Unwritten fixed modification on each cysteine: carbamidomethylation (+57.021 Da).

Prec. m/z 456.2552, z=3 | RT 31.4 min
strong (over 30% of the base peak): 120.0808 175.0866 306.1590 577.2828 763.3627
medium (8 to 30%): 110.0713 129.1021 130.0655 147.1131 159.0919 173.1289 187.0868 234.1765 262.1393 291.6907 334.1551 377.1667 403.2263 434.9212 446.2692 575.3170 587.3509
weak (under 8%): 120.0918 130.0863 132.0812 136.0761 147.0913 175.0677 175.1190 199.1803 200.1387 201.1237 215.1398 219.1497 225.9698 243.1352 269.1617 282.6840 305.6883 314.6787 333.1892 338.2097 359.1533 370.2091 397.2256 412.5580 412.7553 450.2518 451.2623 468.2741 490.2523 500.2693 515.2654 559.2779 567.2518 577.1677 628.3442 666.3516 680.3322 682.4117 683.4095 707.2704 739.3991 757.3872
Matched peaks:
y2 +HI 269.1617
y4 +M[Oxidation]V 515.2654
y5 +I 628.3442
y5(2+) 314.6787
y6 +E 757.3872
b5(2+) 305.6883
b6(2+) +E 370.2091
b8(2+) +IM[Oxidation] 500.2693
parent-CH4SO(3+) 434.9212
parent-H2O(3+) 450.2518
immonium H 110.0713
Best hit: RKPLDEIM[Oxidation]VHI (highly likely)
Mods: oxidation on M8
Elemental formula: C60H103N17O17S
Calculated monoisotopic mass: 1365.7439 Da
Bonds covered: 5 of 10
Looks chimeric with: FWSIDDK, 2+, precursor 455.72. Ions: y1 147.1131, y2 262.1393, b2 334.1551, y3 377.1667, y4 490.2523, y5 577.2828, y6 763.3627

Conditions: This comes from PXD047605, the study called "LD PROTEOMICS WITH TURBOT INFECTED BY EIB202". Source species: Scophthalmus maximus. Experimental condition: material: liver lipid droplets; time: 48 hours post-injection; treatment: PBS injection (control). Proteins were digested with trypsin. MS/MS on Q Exactive HF, fragmentation by HCD.